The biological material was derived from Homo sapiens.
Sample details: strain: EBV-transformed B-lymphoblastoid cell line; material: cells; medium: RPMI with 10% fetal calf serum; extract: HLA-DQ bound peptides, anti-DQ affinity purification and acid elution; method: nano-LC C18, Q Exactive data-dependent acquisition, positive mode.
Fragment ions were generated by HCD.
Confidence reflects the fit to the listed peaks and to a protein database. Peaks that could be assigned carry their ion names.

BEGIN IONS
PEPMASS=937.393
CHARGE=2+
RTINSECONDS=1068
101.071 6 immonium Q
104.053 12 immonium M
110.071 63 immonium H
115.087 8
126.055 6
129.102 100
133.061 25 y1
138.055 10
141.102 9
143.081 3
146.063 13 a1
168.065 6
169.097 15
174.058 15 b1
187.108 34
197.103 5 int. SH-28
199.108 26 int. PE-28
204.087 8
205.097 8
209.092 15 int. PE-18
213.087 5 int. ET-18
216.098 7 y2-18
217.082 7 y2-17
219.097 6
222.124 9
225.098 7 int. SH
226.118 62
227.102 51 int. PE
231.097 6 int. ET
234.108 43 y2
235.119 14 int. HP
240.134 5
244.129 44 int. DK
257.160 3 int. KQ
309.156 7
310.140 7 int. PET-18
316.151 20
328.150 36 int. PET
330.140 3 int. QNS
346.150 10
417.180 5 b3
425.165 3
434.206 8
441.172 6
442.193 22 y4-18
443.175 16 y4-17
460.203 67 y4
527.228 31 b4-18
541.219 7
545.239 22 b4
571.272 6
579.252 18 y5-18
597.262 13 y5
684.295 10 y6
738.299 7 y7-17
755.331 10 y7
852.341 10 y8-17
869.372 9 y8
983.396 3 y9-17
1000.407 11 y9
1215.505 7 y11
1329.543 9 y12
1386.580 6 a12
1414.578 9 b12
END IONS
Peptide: (ac)-MDKQNSQMNASHPETN, very high
Chemical formula: C73H116N24O30S2
Calculated mass: 1872.7731 Da